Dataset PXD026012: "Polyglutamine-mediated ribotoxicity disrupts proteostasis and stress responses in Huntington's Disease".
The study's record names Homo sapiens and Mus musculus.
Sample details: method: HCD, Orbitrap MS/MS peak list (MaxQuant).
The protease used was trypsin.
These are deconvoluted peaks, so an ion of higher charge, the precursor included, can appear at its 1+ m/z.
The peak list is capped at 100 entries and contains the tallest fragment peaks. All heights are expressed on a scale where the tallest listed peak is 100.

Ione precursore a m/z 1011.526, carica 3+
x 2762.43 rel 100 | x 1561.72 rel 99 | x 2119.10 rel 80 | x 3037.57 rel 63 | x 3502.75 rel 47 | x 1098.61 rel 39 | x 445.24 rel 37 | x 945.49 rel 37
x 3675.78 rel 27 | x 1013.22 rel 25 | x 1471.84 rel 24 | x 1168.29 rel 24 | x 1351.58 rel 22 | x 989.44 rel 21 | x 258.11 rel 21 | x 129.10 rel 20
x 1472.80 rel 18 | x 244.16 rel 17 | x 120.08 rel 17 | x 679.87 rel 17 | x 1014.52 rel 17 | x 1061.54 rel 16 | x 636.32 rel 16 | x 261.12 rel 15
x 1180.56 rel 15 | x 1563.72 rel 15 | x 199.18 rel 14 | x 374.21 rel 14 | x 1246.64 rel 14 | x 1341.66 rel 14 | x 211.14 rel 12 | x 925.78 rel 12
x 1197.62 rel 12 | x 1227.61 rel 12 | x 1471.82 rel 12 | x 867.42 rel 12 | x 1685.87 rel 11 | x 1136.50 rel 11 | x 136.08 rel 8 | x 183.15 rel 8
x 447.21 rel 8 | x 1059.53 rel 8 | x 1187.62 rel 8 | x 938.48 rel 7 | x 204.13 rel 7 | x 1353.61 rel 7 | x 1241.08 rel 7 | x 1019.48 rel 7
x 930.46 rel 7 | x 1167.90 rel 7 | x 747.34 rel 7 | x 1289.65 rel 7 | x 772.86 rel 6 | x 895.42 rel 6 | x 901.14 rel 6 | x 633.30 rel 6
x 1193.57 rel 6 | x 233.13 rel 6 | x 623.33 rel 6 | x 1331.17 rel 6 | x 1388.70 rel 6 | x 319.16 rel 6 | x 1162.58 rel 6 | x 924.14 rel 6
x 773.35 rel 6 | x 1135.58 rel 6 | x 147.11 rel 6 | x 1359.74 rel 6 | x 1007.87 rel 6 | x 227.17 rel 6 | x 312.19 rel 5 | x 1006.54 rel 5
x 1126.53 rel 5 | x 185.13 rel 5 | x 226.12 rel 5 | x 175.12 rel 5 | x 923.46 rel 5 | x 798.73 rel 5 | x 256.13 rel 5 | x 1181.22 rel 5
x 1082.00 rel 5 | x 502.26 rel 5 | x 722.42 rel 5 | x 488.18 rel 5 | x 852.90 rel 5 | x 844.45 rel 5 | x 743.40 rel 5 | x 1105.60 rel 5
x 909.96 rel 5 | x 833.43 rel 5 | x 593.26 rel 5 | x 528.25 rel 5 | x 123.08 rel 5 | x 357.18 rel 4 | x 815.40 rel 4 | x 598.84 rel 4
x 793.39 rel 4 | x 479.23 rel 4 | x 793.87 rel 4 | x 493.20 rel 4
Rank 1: LLGW[Dioxidation]IQNKIPYLPITNFNQNWQDGK
Est. probability: 0.85
Elemental formula: C141H210N36O39; Explained intensity: 27%; Precursor neutral mass: 3031.556 Da; Residues whose order the peaks leave open: G3-W4, I5-Q6, N7-I9, P10-Y11, P13-I14, T15-N16, N18-Q19
Fragment ions:
147.11,y1
204.13,y2
319.16,y3
447.21,y4
633.30,y5
747.34,y6
989.44,y8
1136.50,y9
1351.58,y11
1561.72,y13
227.17,b2
502.26,b4
743.40,b6
1098.61,b9
679.87,b11^2+
1471.84,b12
129.10,y1-H2O
772.86,y13-NH3^2+
199.18,a2
312.19,internal PIT
374.21,internal IPY
120.08,imm(F)
136.08,imm(Y)